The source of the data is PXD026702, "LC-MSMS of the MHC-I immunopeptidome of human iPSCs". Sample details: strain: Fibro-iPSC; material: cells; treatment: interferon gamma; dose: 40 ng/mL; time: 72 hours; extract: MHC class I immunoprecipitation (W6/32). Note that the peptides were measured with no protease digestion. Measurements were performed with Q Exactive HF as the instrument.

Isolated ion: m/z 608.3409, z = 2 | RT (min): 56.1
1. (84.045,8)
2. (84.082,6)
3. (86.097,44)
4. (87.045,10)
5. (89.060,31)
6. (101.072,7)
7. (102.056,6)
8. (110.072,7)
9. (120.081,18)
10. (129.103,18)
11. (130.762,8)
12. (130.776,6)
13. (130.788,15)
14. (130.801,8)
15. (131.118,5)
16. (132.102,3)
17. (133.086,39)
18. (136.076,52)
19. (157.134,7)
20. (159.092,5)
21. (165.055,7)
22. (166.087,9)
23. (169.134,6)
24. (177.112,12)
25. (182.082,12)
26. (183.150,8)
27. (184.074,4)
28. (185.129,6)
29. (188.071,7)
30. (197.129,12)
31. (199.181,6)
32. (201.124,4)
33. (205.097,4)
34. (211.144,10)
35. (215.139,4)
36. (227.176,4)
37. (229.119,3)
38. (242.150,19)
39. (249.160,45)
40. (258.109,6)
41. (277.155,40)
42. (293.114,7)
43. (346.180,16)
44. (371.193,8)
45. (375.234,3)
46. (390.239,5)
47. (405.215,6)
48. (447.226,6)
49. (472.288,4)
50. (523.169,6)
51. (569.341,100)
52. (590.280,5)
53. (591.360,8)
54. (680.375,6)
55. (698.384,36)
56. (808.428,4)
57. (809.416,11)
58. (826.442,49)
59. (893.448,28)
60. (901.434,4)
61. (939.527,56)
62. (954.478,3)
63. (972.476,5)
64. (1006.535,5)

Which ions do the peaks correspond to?
y(5) = 569.341; y(8) = 939.527; imm. Y = 136.076; y(7) = 826.442; a(2) = 249.160; imm. L/I = 86.097; b(2) = 277.155; y(6) = 698.384; int(LQ) = 242.150; y(7)-NH3 = 809.416; int(LQE) = 371.193; imm. E-H2O = 84.045; imm. Q = 101.072; y(6)-H2O = 680.375; int(LL-CO) = 199.181; int(QE) = 258.109; imm. E = 102.056; y(7)-NH3 2+ = 405.215; b(3) = 390.239; int(LL) = 227.176; y(7)-H2O = 808.428; y(2)-H2O = 201.124; y(4) = 472.288; y(3) = 375.234

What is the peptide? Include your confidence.
YLLQEPPRTV
Reliability: 99%